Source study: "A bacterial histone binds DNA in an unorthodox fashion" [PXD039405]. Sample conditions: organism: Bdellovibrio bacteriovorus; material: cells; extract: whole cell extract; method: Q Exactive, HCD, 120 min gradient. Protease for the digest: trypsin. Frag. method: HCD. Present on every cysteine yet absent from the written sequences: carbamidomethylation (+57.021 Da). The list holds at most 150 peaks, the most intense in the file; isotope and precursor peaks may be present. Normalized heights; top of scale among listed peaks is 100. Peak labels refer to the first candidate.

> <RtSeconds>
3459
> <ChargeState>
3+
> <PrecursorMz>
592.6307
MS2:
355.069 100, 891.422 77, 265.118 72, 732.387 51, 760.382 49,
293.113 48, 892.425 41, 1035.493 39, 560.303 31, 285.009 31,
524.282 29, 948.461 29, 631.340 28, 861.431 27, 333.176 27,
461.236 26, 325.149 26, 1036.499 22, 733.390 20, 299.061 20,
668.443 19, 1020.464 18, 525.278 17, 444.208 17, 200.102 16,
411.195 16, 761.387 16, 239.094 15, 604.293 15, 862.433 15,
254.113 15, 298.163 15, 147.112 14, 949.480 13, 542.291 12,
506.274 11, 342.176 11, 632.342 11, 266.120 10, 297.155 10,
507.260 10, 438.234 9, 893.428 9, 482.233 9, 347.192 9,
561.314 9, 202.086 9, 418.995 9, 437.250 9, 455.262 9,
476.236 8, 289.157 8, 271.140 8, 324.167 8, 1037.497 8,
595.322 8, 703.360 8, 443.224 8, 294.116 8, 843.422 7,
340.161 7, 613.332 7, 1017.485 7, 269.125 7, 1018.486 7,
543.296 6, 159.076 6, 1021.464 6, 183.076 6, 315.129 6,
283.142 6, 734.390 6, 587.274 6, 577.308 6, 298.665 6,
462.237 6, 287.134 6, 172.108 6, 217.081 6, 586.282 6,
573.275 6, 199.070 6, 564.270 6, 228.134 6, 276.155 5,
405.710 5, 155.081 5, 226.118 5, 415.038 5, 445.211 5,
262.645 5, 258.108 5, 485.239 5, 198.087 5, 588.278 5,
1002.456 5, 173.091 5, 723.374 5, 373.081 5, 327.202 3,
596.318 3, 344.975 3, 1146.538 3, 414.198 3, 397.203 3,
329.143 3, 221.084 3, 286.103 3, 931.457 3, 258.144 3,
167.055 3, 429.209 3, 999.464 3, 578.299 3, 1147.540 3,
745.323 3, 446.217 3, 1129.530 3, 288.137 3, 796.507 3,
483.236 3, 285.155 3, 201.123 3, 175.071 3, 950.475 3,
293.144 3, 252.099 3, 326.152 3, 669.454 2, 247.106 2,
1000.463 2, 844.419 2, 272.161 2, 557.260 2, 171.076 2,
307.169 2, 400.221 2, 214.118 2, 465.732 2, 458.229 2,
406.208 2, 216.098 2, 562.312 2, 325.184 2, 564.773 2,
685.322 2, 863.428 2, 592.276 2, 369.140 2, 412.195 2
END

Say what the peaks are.
y1: 147.112
y2: 276.155
y3: 333.176
y4: 461.236
y5: 560.303
y6: 631.340
y7: 732.387
y8: 861.431
y9: 948.461
y10: 1035.493
b2: 200.102
b3: 271.140
b4: 342.176
b5: 455.262
b6: 542.291
b7: 613.332
y2-H2O: 258.144
y4-H2O: 443.224
y4-NH3: 444.208
y6-H2O^2: 307.169
y8-H2O: 843.422
y9-H2O^2: 465.732
y10-H2O: 1017.485
y11-H2O^2: 573.275
b2-NH3: 183.076
b3-NH3: 254.113
b4-H2O: 324.167
b4-NH3: 325.149
b5-H2O: 437.250
b5-NH3: 438.234
b6-H2O: 524.282
b7-H2O: 595.322
b8-H2O: 723.374
a2: 172.108
internal AAA: 214.118
internal SAQ-H2O: 269.125
internal ALS: 272.161
internal VQG: 285.155
internal SAQ: 287.134
internal QGE: 315.129
internal AAAL: 327.202
internal LSAQ: 400.221
internal VQGE: 414.198
b4-NH3 iso1: 326.152
y4-NH3 iso1: 445.211
y4-NH3 iso2: 446.217
y4 iso1: 462.237
b6 iso1: 543.296
y6 iso1: 632.342
y7 iso1: 733.390
y7 iso2: 734.390
y8-H2O iso1: 844.419
y8 iso1: 862.433
y10-H2O iso1: 1018.486
y10 iso1: 1036.499
y10 iso2: 1037.497

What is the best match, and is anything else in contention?
QAAALSAQSSETAVQGEK (confident, 99%)
Probable second peptide in the scan: YEMGVQEAEK/2 at m/z 592.27, with b2 293.113, y3 347.192, y4 476.236, y5 604.293, y6 703.360, y7 760.382, y8 891.422, y9 1020.464